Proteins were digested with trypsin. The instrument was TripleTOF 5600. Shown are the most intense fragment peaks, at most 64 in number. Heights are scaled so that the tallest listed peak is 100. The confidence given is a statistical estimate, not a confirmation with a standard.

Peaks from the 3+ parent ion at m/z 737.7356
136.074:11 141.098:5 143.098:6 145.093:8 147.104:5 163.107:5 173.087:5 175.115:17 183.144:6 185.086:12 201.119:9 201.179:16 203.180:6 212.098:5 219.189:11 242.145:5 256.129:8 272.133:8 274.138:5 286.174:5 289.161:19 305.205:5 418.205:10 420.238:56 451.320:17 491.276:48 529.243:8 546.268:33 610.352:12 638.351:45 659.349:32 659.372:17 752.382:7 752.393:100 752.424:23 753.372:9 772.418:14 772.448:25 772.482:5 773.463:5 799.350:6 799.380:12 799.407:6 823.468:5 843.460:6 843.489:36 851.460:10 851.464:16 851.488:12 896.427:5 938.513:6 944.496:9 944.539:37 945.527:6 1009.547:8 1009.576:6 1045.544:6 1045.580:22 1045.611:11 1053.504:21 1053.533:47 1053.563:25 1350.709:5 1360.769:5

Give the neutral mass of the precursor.
M = (m/z − 1.00728) × 3 = 2210.185 Da.

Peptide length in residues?
17 residues long.

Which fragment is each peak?
y2 +NR (289.161); y3 +E (418.205); y4 +Q (546.268); y5 +I (659.349); y6 +L (772.418); y7 +A (843.460); y9 +TT (1045.580); b1 +(itraq8)-D (420.238); b2 +A (491.276); b3 +F (638.351); b4 +N (752.393); b5 +V (851.460); b7 +SD (1053.504); y2-17 (272.133); y4-17 (529.243); b10-18 (1350.709); a3 (610.352); a5 (823.468); TTA-18 internal (256.129); TTA internal (274.138); TAL internal (286.174)

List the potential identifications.
(itraq8)-DAFNVSDLTTALIQENR
Probability: 0.99

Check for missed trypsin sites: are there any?
Zero.

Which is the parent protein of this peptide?
Nucleosome assembly protein (Ahy_A01g001634, A0A445EPA3), residues 6 to 22; the same sequence is also encoded elsewhere (other genes: 1).